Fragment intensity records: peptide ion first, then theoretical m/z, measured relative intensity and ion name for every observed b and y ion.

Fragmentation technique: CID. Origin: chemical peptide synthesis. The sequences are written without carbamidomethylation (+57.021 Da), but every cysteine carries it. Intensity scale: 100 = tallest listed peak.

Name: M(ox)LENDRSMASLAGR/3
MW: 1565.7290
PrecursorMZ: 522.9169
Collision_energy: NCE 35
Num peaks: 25
175.1190 2 y1
232.1404 4 y2
261.1267 12 b2
303.1775 24 y3
388.1738 4 b6^2
390.1693 10 b3
416.2616 16 y4
431.6898 12 b7^2
474.7558 14 y9^2
497.2101 16 b8^2
503.2936 43 y5
504.2122 16 b4
532.2693 6 y10^2
532.7286 12 b9^2
574.3307 41 y6
576.2446 14 b10^2
589.2908 35 y11^2
619.2392 4 b5
632.7867 6 b11^2
653.8121 100 y12^2
668.3052 4 b12^2
705.3712 4 y7
710.3541 24 y13^2
792.4033 2 y8
862.3723 4 b7

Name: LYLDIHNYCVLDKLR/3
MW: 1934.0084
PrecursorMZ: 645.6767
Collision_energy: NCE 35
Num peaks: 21
277.1547 8 b2
390.2387 1 b3
416.2980 10 y3
505.2657 3 b4
516.7611 2 b8^2
531.3250 5 y4
533.7893 2 y8^2
590.8108 3 y9^2
596.7764 1 b9^2
618.3497 4 b5
659.3403 9 y10^2
715.8823 9 y11^2
743.4774 3 y6
755.4086 1 b6
760.3661 2 b12^2
773.3958 36 y12^2
829.9378 100 y13^2
903.5081 3 y7
911.4694 17 y14^2
1066.5714 1 y8
1180.6143 1 y9

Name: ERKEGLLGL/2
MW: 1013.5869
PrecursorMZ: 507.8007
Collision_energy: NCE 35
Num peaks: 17
189.1234 19 y2
286.1510 7 b2
300.6586 11 b5^2
302.2074 15 y3
357.2007 7 b6^2
413.7427 37 b7^2
414.2459 19 b3
415.2915 4 y4
442.2534 67 b8^2
443.2794 100 y8^2
472.3130 4 y5
543.2885 11 b4
600.3100 11 b5
713.3940 63 b6
729.4505 11 y7
826.4781 26 b7
883.4996 19 b8

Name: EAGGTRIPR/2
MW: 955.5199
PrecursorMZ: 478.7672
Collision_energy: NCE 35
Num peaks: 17
175.1190 9 y1
201.0870 2 b2
271.1821 2 y4^2
272.1717 24 y2
315.1299 9 b4
321.7059 7 y5^2
350.2166 2 y6^2
378.7274 13 y7^2
385.2558 15 y3
414.2459 100 y8^2
416.1776 2 b5
541.3569 2 y4
572.2787 7 b6
642.4045 5 y5
685.3628 9 b7
756.4475 2 y7
782.4155 7 b8